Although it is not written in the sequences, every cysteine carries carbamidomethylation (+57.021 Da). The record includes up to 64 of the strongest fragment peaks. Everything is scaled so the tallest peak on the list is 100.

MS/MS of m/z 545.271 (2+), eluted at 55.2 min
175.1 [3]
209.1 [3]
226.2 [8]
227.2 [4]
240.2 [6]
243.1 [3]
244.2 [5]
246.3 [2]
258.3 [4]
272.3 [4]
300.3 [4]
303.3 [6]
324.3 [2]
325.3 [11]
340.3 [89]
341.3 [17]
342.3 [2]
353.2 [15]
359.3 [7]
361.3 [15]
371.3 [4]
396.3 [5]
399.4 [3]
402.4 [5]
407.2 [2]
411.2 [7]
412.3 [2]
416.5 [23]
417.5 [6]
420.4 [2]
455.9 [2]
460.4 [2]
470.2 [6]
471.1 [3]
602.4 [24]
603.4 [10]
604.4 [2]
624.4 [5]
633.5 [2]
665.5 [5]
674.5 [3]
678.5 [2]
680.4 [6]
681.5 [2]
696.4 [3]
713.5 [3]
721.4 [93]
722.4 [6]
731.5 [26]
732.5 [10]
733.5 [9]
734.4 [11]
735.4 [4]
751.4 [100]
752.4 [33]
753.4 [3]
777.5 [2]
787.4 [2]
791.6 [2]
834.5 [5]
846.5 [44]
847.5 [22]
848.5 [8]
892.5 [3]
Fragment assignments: 175.1 = y1 | 303.3 = y2 | 416.5 = y3 | 602.4 = y4 | 731.5 = y5 | 846.5 = y6 | 244.2 = b2 | 359.3 = b3 | 674.5 = b5 | 787.4 = b6 | 399.4 = y3-NH3 | 713.5 = y5-H2O | 226.2 = b2-H2O | 470.2 = b4-H2O | 417.5 = y3 isotope | 603.4 = y4 isotope | 732.5 = y5 isotope | 847.5 = y6 isotope
Peptide matches:
* DKDEWLQR 99%
Molecular formula: C47H72N14O16
Matched intensity: 29%
Backbone bonds with an ion: 6 of 7
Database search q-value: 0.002
Species: Bdellovibrio bacteriovorus

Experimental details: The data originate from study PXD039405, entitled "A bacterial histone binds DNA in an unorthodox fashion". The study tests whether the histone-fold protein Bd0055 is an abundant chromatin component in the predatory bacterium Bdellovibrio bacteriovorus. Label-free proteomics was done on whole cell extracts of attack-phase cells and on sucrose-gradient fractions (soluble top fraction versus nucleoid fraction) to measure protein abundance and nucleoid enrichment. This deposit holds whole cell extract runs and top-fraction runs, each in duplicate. Sample conditions: organism: Bdellovibrio bacteriovorus; material: cells; extract: sucrose gradient top fraction (soluble cytosolic proteins); method: LTQ Orbitrap Velos, CID, 120 min stepped gradient. Proteins were cut into peptides with trypsin. Note that fragmentation was by CID. Fragment tolerance: 0.5 m/z.